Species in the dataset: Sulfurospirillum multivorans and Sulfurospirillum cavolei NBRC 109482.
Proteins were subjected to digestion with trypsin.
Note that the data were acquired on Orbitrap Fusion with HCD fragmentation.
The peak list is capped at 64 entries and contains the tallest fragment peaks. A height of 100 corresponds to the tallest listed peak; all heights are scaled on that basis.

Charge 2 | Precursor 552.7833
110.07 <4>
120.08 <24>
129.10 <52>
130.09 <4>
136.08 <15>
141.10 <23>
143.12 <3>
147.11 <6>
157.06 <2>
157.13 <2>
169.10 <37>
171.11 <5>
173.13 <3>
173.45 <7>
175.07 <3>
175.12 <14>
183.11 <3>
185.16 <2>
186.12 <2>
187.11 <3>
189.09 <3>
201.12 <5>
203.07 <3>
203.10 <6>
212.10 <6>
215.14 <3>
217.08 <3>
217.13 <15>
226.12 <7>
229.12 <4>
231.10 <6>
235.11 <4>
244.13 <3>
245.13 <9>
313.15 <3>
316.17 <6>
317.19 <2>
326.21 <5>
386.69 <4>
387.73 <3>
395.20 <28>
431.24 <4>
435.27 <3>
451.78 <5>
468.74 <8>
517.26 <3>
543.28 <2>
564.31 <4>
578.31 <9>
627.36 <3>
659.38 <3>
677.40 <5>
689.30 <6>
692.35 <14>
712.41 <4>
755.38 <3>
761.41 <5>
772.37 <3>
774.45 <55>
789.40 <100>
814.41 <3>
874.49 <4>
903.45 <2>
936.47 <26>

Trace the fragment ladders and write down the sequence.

A neutral mass of 1103.552 Da follows from the precursor at m/z 552.7833 with charge 2+.

The y-ion series, read from the C-terminus, with a start of 19.018 (water plus a proton):
y1 175.12: +156.10 = R
y3 317.19: +142.07 = possibly A + A
y4 431.24: +114.05 = N
y5 578.31: +147.07 = F
y6 692.35: +114.04 = N
y7 789.40: +97.05 = P
y8 936.47: +147.07 = F
From the last y ion to the whole peptide (MH+): 168.09 = a gap that may be A + P (this step gives no order)

With a proton (1.007) as the starting point, the b ladder from the N-terminus reads:
b2 169.10: +168.09 = a gap that may be A + P (this step gives no order)
b3 316.17: +147.07 = F

Together the steps give <168.09>FPNFN<142.07>R, with each open stretch written as its mass.

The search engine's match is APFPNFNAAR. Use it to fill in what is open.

168.09 = AP (calculated 168.090)
142.07 = AA (calculated 142.074)
The whole peptide comes to 1103.551 Da, against 1103.552 measured.

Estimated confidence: 99%
Peaks accounted for: 120.08 F immonium | 141.10 a2 | 169.10 b2 | 175.12 y1 | 212.10 internal-PN | 217.13 internal-PF-CO | 245.13 internal-PF | 316.17 b3 | 317.19 y3 | 386.69 y7-NH3++ | 395.20 y7++ | 431.24 y4 | 468.74 y8++ | 517.26 y9++ | 578.31 y5 | 692.35 y6 | 772.37 y7-NH3 | 789.40 y7 | 936.47 y8